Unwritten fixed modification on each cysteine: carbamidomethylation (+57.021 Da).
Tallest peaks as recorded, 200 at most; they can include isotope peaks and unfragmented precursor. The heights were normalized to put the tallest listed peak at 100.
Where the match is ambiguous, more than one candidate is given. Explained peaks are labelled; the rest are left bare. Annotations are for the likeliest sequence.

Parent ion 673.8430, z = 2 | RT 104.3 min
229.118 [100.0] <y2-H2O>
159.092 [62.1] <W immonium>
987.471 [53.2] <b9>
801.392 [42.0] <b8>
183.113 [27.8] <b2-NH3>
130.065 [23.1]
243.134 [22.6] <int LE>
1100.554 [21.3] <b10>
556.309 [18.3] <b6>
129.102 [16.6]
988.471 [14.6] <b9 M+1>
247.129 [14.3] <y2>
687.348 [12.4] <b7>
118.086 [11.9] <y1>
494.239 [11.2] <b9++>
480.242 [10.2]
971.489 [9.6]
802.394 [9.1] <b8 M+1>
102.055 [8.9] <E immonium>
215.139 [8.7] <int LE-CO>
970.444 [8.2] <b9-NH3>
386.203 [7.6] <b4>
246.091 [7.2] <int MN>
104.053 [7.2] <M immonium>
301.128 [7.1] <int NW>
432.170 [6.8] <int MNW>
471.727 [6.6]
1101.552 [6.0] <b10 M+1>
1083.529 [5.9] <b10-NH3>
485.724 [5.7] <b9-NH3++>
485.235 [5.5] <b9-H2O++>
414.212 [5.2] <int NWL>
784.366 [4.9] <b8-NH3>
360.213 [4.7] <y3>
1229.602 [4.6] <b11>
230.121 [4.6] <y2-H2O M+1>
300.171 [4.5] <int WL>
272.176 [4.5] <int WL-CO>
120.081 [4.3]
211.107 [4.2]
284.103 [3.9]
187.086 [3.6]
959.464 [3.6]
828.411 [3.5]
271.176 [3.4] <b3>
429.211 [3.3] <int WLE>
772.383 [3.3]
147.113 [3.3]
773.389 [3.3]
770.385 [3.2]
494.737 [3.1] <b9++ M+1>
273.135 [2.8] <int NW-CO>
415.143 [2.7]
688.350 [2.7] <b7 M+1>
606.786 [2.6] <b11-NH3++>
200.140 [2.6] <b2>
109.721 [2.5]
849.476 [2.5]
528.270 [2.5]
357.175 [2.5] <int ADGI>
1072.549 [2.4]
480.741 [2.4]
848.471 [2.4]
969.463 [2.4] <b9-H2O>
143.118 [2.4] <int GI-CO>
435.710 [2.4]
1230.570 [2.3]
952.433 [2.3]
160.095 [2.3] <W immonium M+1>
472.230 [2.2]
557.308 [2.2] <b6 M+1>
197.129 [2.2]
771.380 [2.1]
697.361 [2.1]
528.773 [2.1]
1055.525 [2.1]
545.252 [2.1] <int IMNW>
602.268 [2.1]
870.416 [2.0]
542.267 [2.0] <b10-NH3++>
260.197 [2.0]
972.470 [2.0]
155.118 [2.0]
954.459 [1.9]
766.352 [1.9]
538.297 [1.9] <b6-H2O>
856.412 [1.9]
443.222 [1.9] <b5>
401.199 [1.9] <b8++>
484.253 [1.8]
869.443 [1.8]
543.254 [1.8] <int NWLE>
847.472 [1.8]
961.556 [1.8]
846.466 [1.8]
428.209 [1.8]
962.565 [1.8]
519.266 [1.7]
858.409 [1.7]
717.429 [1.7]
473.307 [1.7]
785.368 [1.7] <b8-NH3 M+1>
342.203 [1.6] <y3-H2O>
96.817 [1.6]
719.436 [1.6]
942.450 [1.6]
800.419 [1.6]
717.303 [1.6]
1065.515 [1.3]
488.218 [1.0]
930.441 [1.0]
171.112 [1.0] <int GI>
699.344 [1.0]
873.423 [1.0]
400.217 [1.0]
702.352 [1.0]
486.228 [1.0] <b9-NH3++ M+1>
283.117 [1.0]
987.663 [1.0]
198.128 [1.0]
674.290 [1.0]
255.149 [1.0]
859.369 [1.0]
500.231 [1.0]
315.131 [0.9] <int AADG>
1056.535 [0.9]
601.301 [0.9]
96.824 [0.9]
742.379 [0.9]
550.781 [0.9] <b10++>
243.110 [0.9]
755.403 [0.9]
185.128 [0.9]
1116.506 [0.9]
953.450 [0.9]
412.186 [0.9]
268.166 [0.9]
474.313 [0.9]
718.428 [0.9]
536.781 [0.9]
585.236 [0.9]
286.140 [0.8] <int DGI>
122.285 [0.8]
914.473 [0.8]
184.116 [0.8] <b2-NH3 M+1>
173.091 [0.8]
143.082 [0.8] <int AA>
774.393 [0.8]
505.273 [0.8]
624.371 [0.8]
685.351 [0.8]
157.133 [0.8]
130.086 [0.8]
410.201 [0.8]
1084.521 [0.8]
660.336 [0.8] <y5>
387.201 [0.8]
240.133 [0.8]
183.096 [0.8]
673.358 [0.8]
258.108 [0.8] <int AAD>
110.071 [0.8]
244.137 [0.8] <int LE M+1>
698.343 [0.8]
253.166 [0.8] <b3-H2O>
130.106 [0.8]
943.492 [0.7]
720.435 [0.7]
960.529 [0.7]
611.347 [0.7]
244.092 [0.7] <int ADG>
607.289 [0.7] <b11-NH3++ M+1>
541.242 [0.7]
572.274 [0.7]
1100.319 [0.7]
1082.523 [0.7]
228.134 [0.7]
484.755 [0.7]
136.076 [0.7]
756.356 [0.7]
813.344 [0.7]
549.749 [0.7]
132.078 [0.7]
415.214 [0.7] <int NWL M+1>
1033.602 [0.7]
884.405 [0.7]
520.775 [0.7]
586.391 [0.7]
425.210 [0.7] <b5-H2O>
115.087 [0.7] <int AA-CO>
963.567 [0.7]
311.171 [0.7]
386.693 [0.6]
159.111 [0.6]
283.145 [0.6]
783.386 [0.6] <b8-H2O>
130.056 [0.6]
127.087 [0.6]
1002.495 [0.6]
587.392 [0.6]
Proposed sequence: KAADGIMNWLEV
ID confidence: 99%
Also possible: none
Monoisotopic mass: 1345.6700 Da | Backbone bonds with an ion: 10 of 11 | From protein: Glutamate synthase [NADPH] small chain (gltD, P09832) | Measured neutral mass: 1345.671 Da

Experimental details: Taxon: Escherichia coli. Recorded for this sample: strain: K-12; material: cell pellet; medium: M9 minimal medium with glucose. The enzyme used for digestion was trypsin. Tandem mass spectra were obtained on Q Exactive Plus by means of HCD fragmentation.